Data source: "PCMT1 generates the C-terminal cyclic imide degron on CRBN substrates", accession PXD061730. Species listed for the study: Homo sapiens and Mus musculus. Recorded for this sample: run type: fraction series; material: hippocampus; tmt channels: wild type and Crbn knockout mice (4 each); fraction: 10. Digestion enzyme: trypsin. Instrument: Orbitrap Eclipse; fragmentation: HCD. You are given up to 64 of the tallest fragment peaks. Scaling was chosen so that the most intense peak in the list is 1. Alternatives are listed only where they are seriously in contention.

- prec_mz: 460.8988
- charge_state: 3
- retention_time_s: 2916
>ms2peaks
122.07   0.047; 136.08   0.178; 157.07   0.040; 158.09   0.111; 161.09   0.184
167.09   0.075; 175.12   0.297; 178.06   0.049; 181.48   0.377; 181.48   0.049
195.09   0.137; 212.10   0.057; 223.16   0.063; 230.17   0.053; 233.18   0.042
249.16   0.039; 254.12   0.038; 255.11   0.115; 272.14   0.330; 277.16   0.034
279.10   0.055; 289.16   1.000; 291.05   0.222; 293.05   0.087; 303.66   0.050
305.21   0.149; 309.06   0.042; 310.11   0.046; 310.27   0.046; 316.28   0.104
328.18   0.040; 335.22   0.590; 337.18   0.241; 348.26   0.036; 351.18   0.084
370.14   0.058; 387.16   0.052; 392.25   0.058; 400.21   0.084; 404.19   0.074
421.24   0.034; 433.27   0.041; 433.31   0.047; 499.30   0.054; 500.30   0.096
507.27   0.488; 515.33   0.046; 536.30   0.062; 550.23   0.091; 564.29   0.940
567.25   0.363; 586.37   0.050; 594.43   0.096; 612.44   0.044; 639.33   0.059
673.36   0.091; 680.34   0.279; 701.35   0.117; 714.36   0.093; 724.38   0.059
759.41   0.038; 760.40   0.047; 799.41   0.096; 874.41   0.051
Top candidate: (tmtpro)-SN(deam)GHIYDNR
Confidence: very strong, 99%
Alternative assignments: none close
Calculated monoisotopic mass: 1379.6754 Da
Bonds covered: 8 of 8
Neutral mass: 1379.675 Da
Stretches of unproven order: none
Interpreted peaks:
m/z 289.16: y_2
m/z 564.29: b_3
m/z 507.27: b_2
m/z 567.25: y_4
m/z 272.14: y_2-NH3
m/z 175.12: y_1
m/z 680.34: y_5
m/z 136.08: Y immonium
m/z 305.21: intact tag
m/z 195.09: int. GH
m/z 701.35: b_4
m/z 158.09: y_1-NH3
m/z 550.23: y_4-NH3
m/z 673.36: a_4
m/z 351.18: b_4++
m/z 167.09: int. GH-CO
m/z 404.19: y_3
m/z 536.30: a_3
m/z 392.25: b_1
m/z 279.10: int. YD
m/z 387.16: y_3-NH3
m/z 874.41: y_7
m/z 310.11: int. N(deam)GH
m/z 249.16: int. IY-CO
m/z 277.16: int. IY